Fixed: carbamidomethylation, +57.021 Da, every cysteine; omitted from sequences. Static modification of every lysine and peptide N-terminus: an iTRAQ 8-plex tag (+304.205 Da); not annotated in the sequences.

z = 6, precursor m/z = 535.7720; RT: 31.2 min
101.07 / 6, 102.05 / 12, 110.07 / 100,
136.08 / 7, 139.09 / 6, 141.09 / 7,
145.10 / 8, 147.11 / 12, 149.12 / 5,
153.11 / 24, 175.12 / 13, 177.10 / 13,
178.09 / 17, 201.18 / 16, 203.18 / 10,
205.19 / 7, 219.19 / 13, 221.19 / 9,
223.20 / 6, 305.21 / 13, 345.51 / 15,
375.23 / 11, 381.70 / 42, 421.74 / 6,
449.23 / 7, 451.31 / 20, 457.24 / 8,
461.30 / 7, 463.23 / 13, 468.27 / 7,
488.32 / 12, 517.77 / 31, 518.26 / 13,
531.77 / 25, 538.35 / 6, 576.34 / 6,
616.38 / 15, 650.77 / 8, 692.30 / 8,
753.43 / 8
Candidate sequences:
  ADRDYHFKVDNDENEHQLSLR | 90%
Monoisotopic mass: 3208.6111 Da
Share of listed intensity explained: 46%
Bonds covered: 8 of 20
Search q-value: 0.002
Measured neutral mass: 3208.588 Da
Order taken from the database: A1-D4, F7-E15, S19-L20
Ions assigned:
101.07: Q immonium
102.05: E immonium
110.07: H immonium
136.08: Y immonium
175.12: y1
375.23: y3
381.70: b4^2
463.23: b5^2
488.32: y4
531.77: b6^2
616.38: y5
753.43: y6

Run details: This one is from Capra hircus. Recorded for this sample: strain: Anhui white goat; material: ovary; itraq mix: prepubertal and pubertal ovaries. Digestion of the proteins employed trypsin. Data were collected on Q Exactive HF.